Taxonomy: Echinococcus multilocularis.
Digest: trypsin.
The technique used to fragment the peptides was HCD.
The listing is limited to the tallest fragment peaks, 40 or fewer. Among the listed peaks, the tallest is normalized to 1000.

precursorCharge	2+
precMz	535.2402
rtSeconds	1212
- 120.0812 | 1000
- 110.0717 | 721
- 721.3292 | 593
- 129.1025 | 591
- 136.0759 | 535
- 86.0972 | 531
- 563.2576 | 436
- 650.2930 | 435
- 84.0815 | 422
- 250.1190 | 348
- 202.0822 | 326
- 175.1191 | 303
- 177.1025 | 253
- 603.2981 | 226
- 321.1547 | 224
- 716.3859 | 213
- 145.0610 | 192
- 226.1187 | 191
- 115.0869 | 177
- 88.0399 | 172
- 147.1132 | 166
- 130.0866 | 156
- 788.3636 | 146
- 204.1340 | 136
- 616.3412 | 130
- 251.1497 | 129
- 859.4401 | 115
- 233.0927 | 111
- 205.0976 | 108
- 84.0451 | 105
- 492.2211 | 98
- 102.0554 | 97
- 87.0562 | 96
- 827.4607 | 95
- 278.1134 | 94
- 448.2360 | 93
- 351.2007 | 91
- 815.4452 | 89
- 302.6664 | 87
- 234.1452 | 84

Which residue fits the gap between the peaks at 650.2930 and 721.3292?
Delta = 71.0362; match: alanine (A) (residue mass 71.0371).

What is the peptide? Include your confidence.
1. SGGFADSAMAR, confident, 98%

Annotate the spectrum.
88.0399	D immonium
120.0812	F immonium
145.0610	b(2)
175.1191	y(1)
202.0822	b(3)
448.2360	y(4)
650.2930	y(6)
721.3292	y(7)
Further peaks fit a co-eluting peptide: RYDGAPQVIYQHR, charge 3, m/z 534.94; its peaks: b(4) 492.2211, b(5) 563.2576, y(4) 603.2981, y(5) 716.3859, b(7) 788.3636